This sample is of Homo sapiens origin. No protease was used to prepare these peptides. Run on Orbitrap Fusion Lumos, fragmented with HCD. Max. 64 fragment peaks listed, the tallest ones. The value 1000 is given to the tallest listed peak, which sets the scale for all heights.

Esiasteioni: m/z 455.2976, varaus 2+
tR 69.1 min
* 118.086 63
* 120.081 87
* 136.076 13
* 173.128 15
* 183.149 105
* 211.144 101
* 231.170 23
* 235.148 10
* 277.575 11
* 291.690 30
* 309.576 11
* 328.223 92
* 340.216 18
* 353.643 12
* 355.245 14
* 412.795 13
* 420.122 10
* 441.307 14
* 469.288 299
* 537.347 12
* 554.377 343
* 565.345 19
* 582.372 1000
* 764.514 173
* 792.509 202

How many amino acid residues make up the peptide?
It has 8 residues.

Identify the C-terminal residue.
Valine, written V.

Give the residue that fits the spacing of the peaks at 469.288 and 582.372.
gap=113.084; residue=leucine or isoleucine (L/I); residue mass=113.084

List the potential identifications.
RVVNLPLV (confidence 99%)

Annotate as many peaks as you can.
118.086  y1
231.170  y2
328.223  y3
441.307  y4
355.245  b3
469.288  b4
235.148  b4^2
582.372  b5
291.690  b5^2
340.216  b6^2
792.509  b7
565.345  b5-17
554.377  a5
764.514  a7
183.149  int(LP-28)
211.144  int(LP)

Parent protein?
Perilipin-2 (PLIN2, Q99541), residues 15 to 22.

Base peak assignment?
The annotation at m/z 582.372 is b5, which stands for the first 5 residues (RVVNL), charge 1+.